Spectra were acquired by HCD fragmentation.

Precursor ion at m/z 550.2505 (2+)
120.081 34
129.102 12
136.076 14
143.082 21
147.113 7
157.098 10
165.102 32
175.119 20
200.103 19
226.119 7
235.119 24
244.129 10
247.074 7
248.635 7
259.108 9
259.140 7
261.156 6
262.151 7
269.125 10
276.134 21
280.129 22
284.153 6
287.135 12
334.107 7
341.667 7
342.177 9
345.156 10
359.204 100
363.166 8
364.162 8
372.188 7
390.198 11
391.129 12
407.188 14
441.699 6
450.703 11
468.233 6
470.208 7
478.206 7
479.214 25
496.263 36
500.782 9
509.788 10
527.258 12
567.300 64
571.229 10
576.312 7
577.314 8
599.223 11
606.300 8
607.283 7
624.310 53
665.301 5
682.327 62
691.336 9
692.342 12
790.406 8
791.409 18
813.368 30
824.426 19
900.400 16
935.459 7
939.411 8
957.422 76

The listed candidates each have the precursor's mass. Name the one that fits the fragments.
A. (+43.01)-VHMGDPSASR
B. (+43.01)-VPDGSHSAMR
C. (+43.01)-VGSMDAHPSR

Answer: C
The b and y ions that match come to 6 for A, 4 for B and 17 for C.

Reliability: 0.99
Marked peaks: b1 at 143.082, y1 at 175.119, b2 at 200.103, int HP at 235.119, int MD at 247.074, a3 at 259.140, y2 at 262.151, b3-H2O at 269.125, y5^2+ at 284.153, b3 at 287.135, int SMD at 334.107, y6^2+ at 341.667, y3-NH3 at 342.177, y3 at 359.204, int GSMD at 391.129, y7^2+ at 407.188, y8-H2O^2+ at 441.699, y8^2+ at 450.703, y9-H2O^2+ at 470.208, y9^2+ at 479.214, y4 at 496.263, y5 at 567.300, y6-NH3 at 665.301, y6 at 682.327, y7 at 813.368, y8 at 900.400, y9-H2O at 939.411, y9 at 957.422